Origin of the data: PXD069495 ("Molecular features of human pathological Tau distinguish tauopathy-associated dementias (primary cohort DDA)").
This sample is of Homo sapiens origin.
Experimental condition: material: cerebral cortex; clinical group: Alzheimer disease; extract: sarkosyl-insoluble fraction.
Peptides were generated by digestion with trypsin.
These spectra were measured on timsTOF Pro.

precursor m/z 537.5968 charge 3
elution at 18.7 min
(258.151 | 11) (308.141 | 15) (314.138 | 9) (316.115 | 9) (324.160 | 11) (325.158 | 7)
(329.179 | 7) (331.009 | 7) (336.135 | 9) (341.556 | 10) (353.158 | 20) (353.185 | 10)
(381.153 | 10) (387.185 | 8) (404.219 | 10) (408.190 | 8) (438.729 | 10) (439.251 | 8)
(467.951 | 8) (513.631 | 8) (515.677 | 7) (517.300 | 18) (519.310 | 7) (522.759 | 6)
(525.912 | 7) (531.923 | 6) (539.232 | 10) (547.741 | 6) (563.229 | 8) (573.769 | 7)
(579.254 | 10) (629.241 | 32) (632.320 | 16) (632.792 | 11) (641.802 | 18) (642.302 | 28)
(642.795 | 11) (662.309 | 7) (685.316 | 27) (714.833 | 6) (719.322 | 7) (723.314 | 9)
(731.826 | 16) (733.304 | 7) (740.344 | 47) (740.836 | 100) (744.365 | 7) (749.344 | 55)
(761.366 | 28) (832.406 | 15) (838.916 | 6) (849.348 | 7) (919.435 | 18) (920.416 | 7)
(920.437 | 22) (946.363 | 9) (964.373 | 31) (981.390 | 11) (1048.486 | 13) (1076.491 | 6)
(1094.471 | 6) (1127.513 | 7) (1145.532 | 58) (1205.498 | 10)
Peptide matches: {"IQSHPESAEDLQEK": "99%"}
PTMs: none
Chemical formula: C67H107N19O27
Mass error: +6.3 ppm
Bonds covered: 11 of 13
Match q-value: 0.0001
Species: Homo sapiens
Cleavage: one end was not made by the enzyme
Stretches of unproven order: Q12-K14
Fragment assignments: 316.115 int AED, 329.179 b3, 353.158 int QSH, 387.185 y3-NH3, 404.219 y3, 408.190 y7-NH3++, 517.300 y4, 531.923 precursor-NH3+++, 539.232 b10-NH3++, 547.741 b10++, 629.241 int PESAED, 632.320 y5, 632.792 y11-H2O++, 641.802 y11++, 642.302 y11++ isotope, 685.316 y12++, 740.344 y13-H2O++, 740.836 y13-NH3++, 749.344 y13++, 761.366 y6, 832.406 y7, 919.435 y8, 1048.486 y9, 1094.471 b10, 1127.513 y10-H2O, 1145.532 y10